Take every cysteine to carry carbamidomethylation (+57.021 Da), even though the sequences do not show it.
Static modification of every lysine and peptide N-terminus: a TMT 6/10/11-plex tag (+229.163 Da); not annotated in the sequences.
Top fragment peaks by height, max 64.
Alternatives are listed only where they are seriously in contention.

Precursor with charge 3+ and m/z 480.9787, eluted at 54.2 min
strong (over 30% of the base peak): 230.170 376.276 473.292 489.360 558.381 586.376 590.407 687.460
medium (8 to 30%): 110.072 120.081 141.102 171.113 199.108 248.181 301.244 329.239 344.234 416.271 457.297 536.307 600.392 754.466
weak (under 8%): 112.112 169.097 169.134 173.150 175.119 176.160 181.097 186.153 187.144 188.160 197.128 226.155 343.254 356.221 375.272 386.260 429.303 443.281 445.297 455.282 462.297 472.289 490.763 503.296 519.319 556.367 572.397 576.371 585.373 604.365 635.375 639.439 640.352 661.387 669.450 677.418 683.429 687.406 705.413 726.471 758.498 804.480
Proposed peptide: VSGIPAPTLK
Probability: 0.99
Modifications: only the fixed ones | Monoisotopic mass: 1439.9117 Da | Error: +1.7 ppm | Explained intensity: 76% | Backbone bonds with an ion: 9 of 9 | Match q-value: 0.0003 | Organism: Mus musculus
Fragment ions: 376.276 is y(1); 489.360 is y(2); 590.407 is y(3); 687.460 is y(4); 344.234 is y(4)^2; 758.498 is y(5); 329.239 is b(1); 416.271 is b(2); 473.292 is b(3); 586.376 is b(4); 683.429 is b(5); 754.466 is b(6); 572.397 is y(3)-H2O; 669.450 is y(4)-H2O; 455.282 is b(3)-H2O; 301.244 is a(1); 445.297 is a(3); 558.381 is a(4); 726.471 is a(6); 141.102 is PA-CO internal; 169.097 is PA internal; 171.113 is GI internal; 181.097 is PT-H2O internal; 199.108 is PT internal; 230.170 is cleaved tag
Probable second peptide in the scan: VGAFTVVCK, 3+, precursor 480.29. Ions: 386.260 is b(2); 457.297 is b(3); 536.307 is y(2); 604.365 is b(4); 635.375 is y(3); 705.413 is b(5); 804.480 is b(6)

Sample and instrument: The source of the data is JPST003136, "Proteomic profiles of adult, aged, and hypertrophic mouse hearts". Sample from Mus musculus. Conditions of this sample: strain: C57BL/6J; material: heart left ventricle. Protease for the digest: trypsin. These are HCD spectra acquired on Q Exactive.